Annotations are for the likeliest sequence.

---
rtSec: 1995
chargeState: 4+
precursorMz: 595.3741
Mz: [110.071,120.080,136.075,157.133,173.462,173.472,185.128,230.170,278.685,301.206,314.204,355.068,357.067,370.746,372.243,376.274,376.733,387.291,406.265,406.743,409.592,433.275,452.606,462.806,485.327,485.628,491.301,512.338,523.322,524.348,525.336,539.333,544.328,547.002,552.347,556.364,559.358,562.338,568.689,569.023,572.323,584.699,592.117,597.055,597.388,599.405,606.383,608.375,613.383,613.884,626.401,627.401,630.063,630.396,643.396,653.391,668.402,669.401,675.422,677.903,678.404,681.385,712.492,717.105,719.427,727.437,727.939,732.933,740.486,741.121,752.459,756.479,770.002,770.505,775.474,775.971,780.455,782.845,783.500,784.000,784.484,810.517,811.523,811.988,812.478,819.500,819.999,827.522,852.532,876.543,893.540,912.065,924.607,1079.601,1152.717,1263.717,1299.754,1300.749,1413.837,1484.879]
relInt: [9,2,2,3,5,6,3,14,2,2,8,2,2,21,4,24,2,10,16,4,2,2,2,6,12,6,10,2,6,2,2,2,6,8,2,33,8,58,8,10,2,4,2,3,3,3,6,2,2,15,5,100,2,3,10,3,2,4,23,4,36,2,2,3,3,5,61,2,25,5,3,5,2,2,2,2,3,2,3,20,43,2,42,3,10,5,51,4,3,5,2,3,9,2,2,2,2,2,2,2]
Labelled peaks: 376.27 -> y1 | 491.30 -> y2 | 562.34 -> y3 | 675.42 -> y4 | 812.48 -> y5 | 406.74 -> y5++ | 678.40 -> y7++ | 452.61 -> y7+++ | 727.94 -> y8++ | 485.63 -> y8+++ | 784.48 -> y9++ | 523.32 -> y9+++ | 820.00 -> y10++ | 547.00 -> y10+++ | 876.54 -> y11++ | 584.70 -> y11+++ | 912.07 -> y12++ | 608.38 -> y12+++ | 301.21 -> b1 | 372.24 -> b2 | 485.33 -> b3 | 556.36 -> b4 | 627.40 -> b5 | 740.49 -> b6 | 811.52 -> b7 | 924.61 -> b8 | 784.00 -> b11++ | 852.53 -> b12++ | 568.69 -> b12+++ | 606.38 -> b13+++ | 630.06 -> b14+++ | 668.40 -> b15+++ | 544.33 -> y3-H2O | 1152.72 -> y6-NH3 | 669.40 -> y7-H2O++ | 719.43 -> y8-NH3++ | 775.47 -> y9-H2O++ | 775.97 -> y9-NH3++ | 599.41 -> a5 | 712.49 -> a6 | 157.13 -> AL-CO internal | 185.13 -> AL internal | 643.40 -> VE[Carbamidomethyl]K[TMT6plex] internal | 681.39 -> E[Carbamidomethyl]K[TMT6plex]H internal | 756.48 -> IVE[Carbamidomethyl]K[TMT6plex] internal | 780.46 -> VE[Carbamidomethyl]K[TMT6plex]H internal | 110.07 -> Imm-H | 230.17 -> tag ion | 569.02 -> b12+++ iso1 | 630.40 -> b14+++ iso1
Plausible peptides:
- [TMT6plex]-AALAAIAIVE[Carbamidomethyl]K[TMT6plex]HLADK[TMT6plex] 80%
- [TMT6plex]-AALAAIAIVEK[TMT6plex]H[Carbamidomethyl]LADK[TMT6plex] 10%
These differ only in where the modification sits.
Source protein: Elongation factor 1-gamma-like protein (CTHT_0067860, G0SGX0)
Protein positions: 132-147
Taxon: Chaetomium thermophilum

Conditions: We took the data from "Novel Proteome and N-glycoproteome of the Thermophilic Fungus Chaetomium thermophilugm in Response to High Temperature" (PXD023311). Sample source (organism): Thermochaetoides thermophila. Sample conditions: strain: CGMCC 3.17990; material: mycelium; medium: CCM medium; time: 3 days growth; temperature: 30, 50 and 55 °C mixed in one TMT set; fraction: 7. The digesting enzyme was trypsin. Measured on Q Exactive Plus (HCD).